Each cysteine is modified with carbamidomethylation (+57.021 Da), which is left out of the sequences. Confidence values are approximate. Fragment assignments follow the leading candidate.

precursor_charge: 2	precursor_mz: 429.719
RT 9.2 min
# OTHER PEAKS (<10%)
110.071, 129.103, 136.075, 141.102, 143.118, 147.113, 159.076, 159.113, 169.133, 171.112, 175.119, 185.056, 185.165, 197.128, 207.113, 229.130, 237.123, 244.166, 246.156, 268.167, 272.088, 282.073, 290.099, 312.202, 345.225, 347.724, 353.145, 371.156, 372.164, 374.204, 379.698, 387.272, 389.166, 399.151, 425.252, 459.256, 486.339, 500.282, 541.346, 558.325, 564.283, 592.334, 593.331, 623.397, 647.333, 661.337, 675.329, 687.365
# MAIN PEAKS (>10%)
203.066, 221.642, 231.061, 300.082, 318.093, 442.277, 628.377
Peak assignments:
175.12 → y1 +R
246.16 → y2 +A
345.23 → y3 +V
442.28 → y4 +P
221.64 → y4 2+
541.35 → y5 +V
628.38 → y6 +S
231.06 → b2 +DD
318.09 → b3 +S
229.13 → y2-NH3
425.25 → y4-NH3
300.08 → b3-H2O
399.15 → b4-H2O
203.07 → a2
290.10 → a3
143.12 → VA-CO internal
169.13 → VP-CO internal
171.11 → VA internal
197.13 → VP internal
268.17 → PVA internal
Peptide call: DDSVPVAR (confidence 0.99)
Calculated monoisotopic mass: 857.4243 Da | Matched intensity: 76% | Bonds covered: 6 of 7 | Order not shown by the fragments: none
Probably co-isolated: YAHVVLR (2+), giving b3 372.16, y3 387.27, y4 486.34, y5 623.40

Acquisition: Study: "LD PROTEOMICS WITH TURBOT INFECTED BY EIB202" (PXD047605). This sample is of Scophthalmus maximus origin. Sample details: material: liver lipid droplets; time: 48 hours post-injection; treatment: PBS injection (control). Peptides were produced with trypsin as the protease. Peptides were fragmented with HCD and the spectra were recorded on Q Exactive HF.